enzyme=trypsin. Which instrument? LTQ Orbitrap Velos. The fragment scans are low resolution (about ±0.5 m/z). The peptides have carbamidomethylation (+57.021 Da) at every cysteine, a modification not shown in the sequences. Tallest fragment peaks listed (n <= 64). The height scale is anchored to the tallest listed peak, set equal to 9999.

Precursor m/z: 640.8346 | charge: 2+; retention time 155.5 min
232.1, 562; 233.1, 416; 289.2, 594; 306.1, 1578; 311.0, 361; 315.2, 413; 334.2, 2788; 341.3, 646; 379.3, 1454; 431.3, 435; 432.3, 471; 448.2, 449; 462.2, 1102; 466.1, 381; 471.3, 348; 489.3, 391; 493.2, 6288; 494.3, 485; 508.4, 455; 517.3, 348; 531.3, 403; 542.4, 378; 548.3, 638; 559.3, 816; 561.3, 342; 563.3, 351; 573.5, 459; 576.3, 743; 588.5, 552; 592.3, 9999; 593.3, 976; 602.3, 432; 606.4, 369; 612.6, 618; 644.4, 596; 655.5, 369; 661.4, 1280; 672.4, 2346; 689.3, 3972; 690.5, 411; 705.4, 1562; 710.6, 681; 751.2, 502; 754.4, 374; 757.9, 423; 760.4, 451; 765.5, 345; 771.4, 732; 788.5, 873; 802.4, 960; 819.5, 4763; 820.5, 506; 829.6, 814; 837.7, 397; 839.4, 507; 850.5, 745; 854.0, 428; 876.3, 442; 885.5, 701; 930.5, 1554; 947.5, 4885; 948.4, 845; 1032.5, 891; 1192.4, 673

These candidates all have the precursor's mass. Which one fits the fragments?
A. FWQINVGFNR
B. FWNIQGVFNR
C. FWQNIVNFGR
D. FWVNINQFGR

C, which is FWQNIVNFGR. Matched fragment ions of the b and y series: 9 for A, 7 for B, 12 for C and 5 for D.

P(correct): 99%
Fragment ions:
592.3 → y5
493.2 → y4
947.5 → y8
819.5 → y7
689.3 → b5
334.2 → b2
672.4 → b5-NH3
306.1 → a2
705.4 → y6
930.5 → y8-NH3
379.3 → y3
661.4 → a5
462.2 → b3
593.3 → y5 iso1
802.4 → y7-NH3
1032.5 → b8-NH3
788.5 → b6
948.4 → y8 iso1
559.3 → b4-NH3
576.3 → b4
771.4 → b6-NH3
885.5 → b7-NH3
548.3 → a4
232.1 → y2
820.5 → y7 iso1
494.3 → y4 iso1
690.5 → b5 iso1